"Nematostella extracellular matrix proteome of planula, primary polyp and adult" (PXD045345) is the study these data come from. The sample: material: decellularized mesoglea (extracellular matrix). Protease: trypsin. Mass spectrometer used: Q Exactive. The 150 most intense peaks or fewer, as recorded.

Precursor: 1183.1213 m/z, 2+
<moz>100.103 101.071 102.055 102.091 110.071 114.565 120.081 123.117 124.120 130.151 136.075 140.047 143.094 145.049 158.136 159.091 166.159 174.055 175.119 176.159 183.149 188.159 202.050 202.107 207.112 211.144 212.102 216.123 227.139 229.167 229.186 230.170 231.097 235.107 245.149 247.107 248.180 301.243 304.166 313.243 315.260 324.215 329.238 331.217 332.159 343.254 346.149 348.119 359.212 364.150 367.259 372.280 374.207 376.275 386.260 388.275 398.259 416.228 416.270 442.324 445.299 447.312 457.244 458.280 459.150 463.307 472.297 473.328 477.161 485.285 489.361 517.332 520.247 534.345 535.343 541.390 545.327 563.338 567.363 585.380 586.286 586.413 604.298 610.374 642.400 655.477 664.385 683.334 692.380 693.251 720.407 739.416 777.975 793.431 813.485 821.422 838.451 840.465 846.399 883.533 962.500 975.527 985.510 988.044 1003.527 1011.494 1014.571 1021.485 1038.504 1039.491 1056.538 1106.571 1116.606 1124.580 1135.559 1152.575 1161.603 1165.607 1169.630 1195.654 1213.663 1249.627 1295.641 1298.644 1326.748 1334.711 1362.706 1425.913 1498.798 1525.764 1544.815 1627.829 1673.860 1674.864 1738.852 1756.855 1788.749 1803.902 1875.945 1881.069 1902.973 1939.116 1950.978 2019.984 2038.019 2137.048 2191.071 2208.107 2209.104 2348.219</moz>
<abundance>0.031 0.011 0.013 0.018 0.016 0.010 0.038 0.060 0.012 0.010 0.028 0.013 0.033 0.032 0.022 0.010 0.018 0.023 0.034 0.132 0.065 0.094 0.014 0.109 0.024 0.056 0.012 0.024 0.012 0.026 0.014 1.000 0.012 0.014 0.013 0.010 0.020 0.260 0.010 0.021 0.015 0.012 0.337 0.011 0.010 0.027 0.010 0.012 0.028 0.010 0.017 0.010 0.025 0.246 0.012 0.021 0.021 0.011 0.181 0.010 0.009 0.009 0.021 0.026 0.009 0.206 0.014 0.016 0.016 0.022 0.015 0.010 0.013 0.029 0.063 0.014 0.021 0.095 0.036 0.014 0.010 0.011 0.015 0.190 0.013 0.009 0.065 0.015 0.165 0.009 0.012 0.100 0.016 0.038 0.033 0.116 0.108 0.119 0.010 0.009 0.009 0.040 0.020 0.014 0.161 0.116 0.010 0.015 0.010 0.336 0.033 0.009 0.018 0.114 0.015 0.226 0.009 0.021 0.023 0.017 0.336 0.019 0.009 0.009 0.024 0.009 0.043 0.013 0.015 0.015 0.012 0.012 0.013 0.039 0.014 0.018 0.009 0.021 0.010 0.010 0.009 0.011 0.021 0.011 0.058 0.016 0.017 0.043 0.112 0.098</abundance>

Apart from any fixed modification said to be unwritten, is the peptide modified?
Yes, modified as follows: a TMT 6/10/11-plex tag on the N-terminus, dioxidation on W6 and a TMT 6/10/11-plex tag on K15.

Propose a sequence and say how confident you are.
#1 [TMT6plex]-VSFEEW[Dioxidation]LPIYTEFSK[TMT6plex] (confidence 0.90)

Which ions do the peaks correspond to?
102.055: imm. E | 120.081: imm. F | 136.075: imm. Y | 159.091: imm. W | 183.149: internal LP-CO | 207.112: internal SF-CO | 211.144: internal LP | 230.170: cleaved tag | 231.097: internal TE | 235.107: internal SF | 301.243: a1 | 304.166: internal W[Dioxidation]L-CO | 329.238: b1 | 332.159: internal W[Dioxidation]L | 348.119: internal EW[Dioxidation] | 364.150: internal SFE | 374.207: internal PIY | 376.275: y1 | 388.275: a2 | 398.259: b2-H2O | 416.270: b2 | 445.299: y2-H2O | 459.150: internal EEW[Dioxidation]-H2O | 463.307: y2 | 477.161: internal EEW[Dioxidation] | 535.343: a3 | 545.327: b3-H2O | 563.338: b3 | 604.298: internal PIYTE | 610.374: y3 | 664.385: a4 | 692.380: b4 | 739.416: y4 | 793.431: a5 | 821.422: b5 | 840.465: y5 | 985.510: y6-H2O | 1003.527: y6 | 1011.494: a6 | 1021.485: b6-H2O | 1039.491: b6 | 1116.606: y7 | 1124.580: a7 | 1152.575: b7 | 1195.654: y8-H2O | 1213.663: y8 | 1249.627: b8 | 1326.748: y9 | 1334.711: a9 | 1362.706: b9 | 1525.764: b10 | 1544.815: y10 | 1673.860: y11 | 2019.984: y14-NH3

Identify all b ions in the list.
b1, b2, b3, b4, b5, b6, b7, b8, b9 and b10.

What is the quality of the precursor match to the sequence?
We calculate m/z 1183.1220, so the error is -0.6 ppm.

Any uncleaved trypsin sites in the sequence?
Missed sites: 0.

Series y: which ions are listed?
y1, y2, y3, y4, y5, y6, y7, y8, y9, y10 and y11.